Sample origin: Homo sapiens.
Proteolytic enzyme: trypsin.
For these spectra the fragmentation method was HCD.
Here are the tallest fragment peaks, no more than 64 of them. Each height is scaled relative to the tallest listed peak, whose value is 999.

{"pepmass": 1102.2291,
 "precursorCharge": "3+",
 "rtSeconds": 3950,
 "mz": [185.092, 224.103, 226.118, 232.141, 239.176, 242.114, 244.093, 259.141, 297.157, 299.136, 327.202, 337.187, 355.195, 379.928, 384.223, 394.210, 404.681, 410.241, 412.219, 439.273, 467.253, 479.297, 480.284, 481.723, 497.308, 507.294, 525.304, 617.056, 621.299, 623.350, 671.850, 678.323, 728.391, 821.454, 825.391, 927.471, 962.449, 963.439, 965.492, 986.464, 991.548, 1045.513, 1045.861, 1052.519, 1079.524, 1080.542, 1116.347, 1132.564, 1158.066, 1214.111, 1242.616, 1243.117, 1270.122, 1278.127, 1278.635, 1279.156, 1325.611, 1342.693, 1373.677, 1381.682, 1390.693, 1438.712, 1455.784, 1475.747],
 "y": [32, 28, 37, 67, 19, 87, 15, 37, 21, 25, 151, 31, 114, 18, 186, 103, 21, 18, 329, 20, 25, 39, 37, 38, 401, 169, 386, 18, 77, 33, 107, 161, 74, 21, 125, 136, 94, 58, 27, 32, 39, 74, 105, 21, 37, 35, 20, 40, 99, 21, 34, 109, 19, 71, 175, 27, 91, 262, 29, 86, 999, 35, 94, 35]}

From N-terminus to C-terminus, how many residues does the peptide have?
32 amino acid residues.

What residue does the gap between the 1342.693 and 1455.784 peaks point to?
The gap comes to 113.091. The residue that fits is leucine or isoleucine (L/I), residue mass 113.084.

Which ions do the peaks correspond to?
1390.69 y26^2+
497.31 a6
525.30 b6
412.22 b5
1342.69 y12
384.22 a5
1278.64 y24^2+ M+1
507.29 b6-H2O
678.32 y6
327.20 a4
825.39 y7
355.20 b4
671.85 y12^2+
394.21 b5-H2O
962.45 y8
1455.78 y13
242.11 internal-GPS
1381.68 y26-H2O^2+
621.30 y5
728.39 y13^2+
1278.13 y24^2+
232.14 y2
1132.56 y10
991.55 b11
481.72 y8^2+
226.12 internal-PQ
1079.52 y19^2+
1475.75 y28^2+
1438.71 y27-NH3^2+
1242.62 y23^2+
185.09 internal-PS
337.19 b4-H2O
224.10 internal-GPS-H2O
299.14 internal-GPSG
1214.11 y22^2+
821.45 b9
404.68 y7-NH3^2+
297.16 internal-PQA
410.24 internal-IPQA
244.09 internal-NE

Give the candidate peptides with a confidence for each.
1) IGPSGIPQAGLGVWNEASDLPLGLHFGPYEGR 99%

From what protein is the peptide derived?
Histone-lysine N-methyltransferase PRDM7 (PRDM7, Q9NQW5), residues 248 to 279; it is shared, with other genes numbering 1.